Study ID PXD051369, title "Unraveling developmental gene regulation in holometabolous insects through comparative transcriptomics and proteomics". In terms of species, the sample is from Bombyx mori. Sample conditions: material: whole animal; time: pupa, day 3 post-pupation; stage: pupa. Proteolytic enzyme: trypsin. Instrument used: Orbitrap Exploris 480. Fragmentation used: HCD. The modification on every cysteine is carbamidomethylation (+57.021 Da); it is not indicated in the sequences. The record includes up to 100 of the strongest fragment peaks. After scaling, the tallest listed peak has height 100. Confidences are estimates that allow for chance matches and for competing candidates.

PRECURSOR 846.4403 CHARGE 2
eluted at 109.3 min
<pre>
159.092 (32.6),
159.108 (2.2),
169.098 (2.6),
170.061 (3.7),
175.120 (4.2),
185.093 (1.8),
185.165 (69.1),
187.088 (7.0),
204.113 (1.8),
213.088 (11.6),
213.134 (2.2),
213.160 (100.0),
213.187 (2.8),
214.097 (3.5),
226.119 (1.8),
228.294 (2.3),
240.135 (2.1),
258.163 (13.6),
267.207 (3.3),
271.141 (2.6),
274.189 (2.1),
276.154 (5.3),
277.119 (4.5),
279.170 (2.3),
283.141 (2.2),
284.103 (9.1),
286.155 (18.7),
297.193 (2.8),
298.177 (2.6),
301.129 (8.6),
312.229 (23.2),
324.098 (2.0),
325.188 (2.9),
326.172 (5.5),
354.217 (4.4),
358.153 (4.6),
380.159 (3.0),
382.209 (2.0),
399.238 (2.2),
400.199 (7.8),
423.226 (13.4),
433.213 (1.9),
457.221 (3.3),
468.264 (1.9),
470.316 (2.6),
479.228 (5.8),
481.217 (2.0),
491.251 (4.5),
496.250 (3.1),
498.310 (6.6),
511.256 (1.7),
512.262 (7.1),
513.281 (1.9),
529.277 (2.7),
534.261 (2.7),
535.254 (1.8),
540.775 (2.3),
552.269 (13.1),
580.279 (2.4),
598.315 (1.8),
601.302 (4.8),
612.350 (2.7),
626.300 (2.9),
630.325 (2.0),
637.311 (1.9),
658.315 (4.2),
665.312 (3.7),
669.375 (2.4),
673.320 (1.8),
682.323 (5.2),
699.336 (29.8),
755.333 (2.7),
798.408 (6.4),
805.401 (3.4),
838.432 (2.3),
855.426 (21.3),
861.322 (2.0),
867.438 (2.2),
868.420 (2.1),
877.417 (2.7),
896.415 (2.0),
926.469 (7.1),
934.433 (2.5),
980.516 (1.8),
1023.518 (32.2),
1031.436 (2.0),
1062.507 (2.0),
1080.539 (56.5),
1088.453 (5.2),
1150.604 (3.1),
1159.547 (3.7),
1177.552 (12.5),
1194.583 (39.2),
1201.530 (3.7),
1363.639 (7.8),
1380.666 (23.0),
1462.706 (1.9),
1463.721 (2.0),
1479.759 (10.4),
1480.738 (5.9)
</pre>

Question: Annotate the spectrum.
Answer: 276.154: y2 +EK; 423.226: y3 +F; 552.269: y4 +E; 699.336: y5 +F; 798.408: y6 +V; 855.426: y7 +G; 926.469: y8 +A; 1023.518: y9 +P; 512.262: y9^2; 1080.539: y10 +G; 540.775: y10^2; 1194.583: y11 +N; 1380.666: y12 +W; 213.160: b2 +VI; 312.229: b3 +V; 498.310: b4 +W; 612.350: b5 +N; 669.375: b6 +G; 534.261: y4-H2O; 1177.552: y11-NH3; 1363.639: y12-NH3; 682.323: y12-NH3^2; 1462.706: y13-NH3; 185.165: a2; 470.316: a4; 169.098: internal PA; 226.119: internal GPA; 258.163: internal VW-CO; 277.119: internal FE; 283.141: internal GPAG; 286.155: internal VW; 301.129: internal WN; 325.188: internal PAGV; 358.153: internal WNG; 399.238: internal IVW; 400.199: internal VWN; 433.213: internal GVFE; 457.221: internal VWNG; 513.281: internal IVWN; 601.302: internal PAGVFE; 159.092: imm W; 1463.721: y13-NH3 isotope

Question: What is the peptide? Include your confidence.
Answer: VIVWNGPAGVFEFEK [0.90]

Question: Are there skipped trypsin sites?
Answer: No.

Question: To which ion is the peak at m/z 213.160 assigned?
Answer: Peak at m/z 213.160, assigned b2: the first 2 residues (VI), charge 1+.

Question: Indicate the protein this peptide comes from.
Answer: Phosphoglycerate kinase (A0A8R2AUN3), residues 331 to 345; number of other genes with the same peptide: 1.